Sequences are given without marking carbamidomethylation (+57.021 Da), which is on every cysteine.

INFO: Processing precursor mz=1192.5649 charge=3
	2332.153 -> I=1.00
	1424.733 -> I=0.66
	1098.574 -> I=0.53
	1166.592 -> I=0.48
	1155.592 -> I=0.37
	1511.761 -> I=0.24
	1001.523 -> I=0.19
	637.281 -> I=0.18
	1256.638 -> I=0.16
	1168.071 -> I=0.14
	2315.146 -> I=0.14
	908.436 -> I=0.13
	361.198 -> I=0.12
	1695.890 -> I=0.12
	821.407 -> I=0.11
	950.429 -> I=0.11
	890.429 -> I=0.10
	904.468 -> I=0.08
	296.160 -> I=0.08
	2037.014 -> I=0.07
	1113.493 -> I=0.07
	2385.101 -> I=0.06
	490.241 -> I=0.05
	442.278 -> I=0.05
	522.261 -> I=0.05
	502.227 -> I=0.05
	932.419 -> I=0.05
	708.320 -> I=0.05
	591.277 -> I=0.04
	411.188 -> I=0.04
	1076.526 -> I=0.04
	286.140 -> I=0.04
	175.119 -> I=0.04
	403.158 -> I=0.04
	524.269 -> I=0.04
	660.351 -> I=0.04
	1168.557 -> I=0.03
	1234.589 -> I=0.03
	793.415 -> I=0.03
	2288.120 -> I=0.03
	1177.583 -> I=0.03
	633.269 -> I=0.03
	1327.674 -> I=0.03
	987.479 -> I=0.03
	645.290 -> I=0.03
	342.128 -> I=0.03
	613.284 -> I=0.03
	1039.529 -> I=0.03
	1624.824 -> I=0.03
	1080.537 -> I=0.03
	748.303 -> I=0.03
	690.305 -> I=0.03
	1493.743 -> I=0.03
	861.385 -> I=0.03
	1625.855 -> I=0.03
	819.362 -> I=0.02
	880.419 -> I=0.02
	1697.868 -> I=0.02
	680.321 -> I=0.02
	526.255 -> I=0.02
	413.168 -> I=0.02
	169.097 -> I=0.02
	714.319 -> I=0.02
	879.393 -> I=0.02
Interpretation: DAVMDLSFAYMPPTPEDALSPATGPPPFGLEWR [99%]
Mods: none
Molecular formula: C164H239N37O49S2
Monoisotopic mass: 3574.6789 Da
Mass error: -1.7 ppm
Share of listed intensity explained: 78%
Cleavages seen: 20 of 32
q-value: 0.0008
Observed mass: 3574.673 Da
Order not fixed by the main ion series: D1-V3, M4-L6, S7-F8, P12-T14, P15-D17, A18-L19, P27-F28, G29-L30
Peak assignments:
| m/z | ion |
|---|---|
| 169.097 | int PA |
| 175.119 | y1 |
| 286.140 | b3 |
| 296.160 | int PPT |
| 342.128 | int PED |
| 361.198 | y2 |
| 413.168 | int PEDA |
| 490.241 | y3 |
| 613.284 | int PEDALS |
| 637.281 | int PPTPED |
| 645.290 | b6 |
| 660.351 | y5 |
| 714.319 | b7-H2O |
| 861.385 | b8-H2O |
| 879.393 | b8 |
| 904.468 | y7 |
| 932.419 | b9-H2O |
| 950.429 | b9 |
| 1001.523 | y8 |
| 1098.574 | y9 |
| 1113.493 | b10 |
| 1155.592 | y10 |
| 1166.592 | y22++ |
| 1256.638 | y11 |
| 1327.674 | y12 |
| 1424.733 | y13 |
| 1493.743 | y14-H2O |
| 1511.761 | y14 |
| 1695.890 | y16 |
| 2037.014 | y19 |
| 2315.146 | y22-NH3 |
| 2332.153 | y22 |

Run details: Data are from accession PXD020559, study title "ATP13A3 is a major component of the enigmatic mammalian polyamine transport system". The analysed material came from Cricetulus griseus. Sample conditions: strain: CHO cells; material: cells; extract: membrane fraction. Peptides were generated by digestion with trypsin. Data acquired on Q Exactive HF. Charge deconvolution was applied to those fragments whose charge was readable.